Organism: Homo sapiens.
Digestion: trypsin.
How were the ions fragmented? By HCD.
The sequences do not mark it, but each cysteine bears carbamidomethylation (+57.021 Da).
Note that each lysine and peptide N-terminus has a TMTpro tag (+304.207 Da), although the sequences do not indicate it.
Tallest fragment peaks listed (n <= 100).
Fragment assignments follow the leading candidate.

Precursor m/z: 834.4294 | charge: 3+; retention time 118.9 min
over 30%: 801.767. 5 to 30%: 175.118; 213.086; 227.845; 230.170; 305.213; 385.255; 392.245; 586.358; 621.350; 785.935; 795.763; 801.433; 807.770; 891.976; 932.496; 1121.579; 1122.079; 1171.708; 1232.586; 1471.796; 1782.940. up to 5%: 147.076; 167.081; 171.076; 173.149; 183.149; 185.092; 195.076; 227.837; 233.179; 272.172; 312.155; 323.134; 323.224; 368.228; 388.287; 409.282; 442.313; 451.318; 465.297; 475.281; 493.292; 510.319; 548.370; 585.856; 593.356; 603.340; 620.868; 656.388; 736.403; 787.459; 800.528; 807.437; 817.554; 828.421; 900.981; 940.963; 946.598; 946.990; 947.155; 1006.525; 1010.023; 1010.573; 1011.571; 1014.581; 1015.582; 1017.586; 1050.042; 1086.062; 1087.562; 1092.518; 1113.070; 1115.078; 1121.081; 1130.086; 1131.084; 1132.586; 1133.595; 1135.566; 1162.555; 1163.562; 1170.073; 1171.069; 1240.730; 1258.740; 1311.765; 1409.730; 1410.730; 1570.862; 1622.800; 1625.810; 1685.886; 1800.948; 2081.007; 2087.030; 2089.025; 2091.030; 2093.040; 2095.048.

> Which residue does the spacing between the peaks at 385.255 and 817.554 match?
The step is 432.299; lysine (K) with a TMTpro tag has residue mass 432.302 and matches it.

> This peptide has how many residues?
Its length is 16 residues.

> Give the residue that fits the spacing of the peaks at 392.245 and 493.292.
The two peaks differ by 101.047; this matches threonine (T), residue mass 101.048.

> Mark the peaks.
175.118 -> y1, 185.092 -> PD-CO internal, 213.086 -> PD internal, 305.213 -> cleaved tag, 312.155 -> PDV internal, 368.228 -> y3-NH3, 385.255 -> y3, 392.245 -> b1, 409.282 -> y4^2, 465.297 -> a2, 475.281 -> b2-H2O, 493.292 -> b2, 586.358 -> y7^2, 593.356 -> a3, 603.340 -> b3-H2O, 620.868 -> y8-H3PO4^2, 621.350 -> b3, 656.388 -> y9-H3PO4^2, 736.403 -> y10-H3PO4^2, 785.935 -> y11-H3PO4^2, 787.459 -> PQEK internal, 800.528 -> y4-NH3, 801.767 -> precursor-H3PO4^3, 817.554 -> y4, 828.421 -> precursor-H2O^3, 891.976 -> y13-H3PO4^2, 932.496 -> b6, 940.963 -> y13^2, 946.598 -> y5, 1006.525 -> y15-H3PO4^2, 1010.023 -> b13-H3PO4^2, 1092.518 -> b7, 1135.566 -> a8, 1163.562 -> b8, 1171.708 -> y7, 1232.586 -> b9-H3PO4, 1240.730 -> y8-H3PO4, 1311.765 -> y9-H3PO4, 1409.730 -> y9, 1410.730 -> y9 13C, 1471.796 -> y10-H3PO4, 1570.862 -> y11-H3PO4, 1685.886 -> y12-H3PO4, 1782.940 -> y13-H3PO4

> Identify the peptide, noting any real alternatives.
STQPDVCAS[Phospho]PQEKPLR, very strong

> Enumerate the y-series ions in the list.
y1, y3, y4, y5, y7, y9 and y13.

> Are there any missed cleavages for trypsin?
The peptide contains none.

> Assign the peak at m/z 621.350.
The identity of the m/z 621.350 peak is b3: the first 3 residues (STQ), charge 1+.

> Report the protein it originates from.
GON-4-like protein (GON4L, Q3T8J9), residues 198 to 213.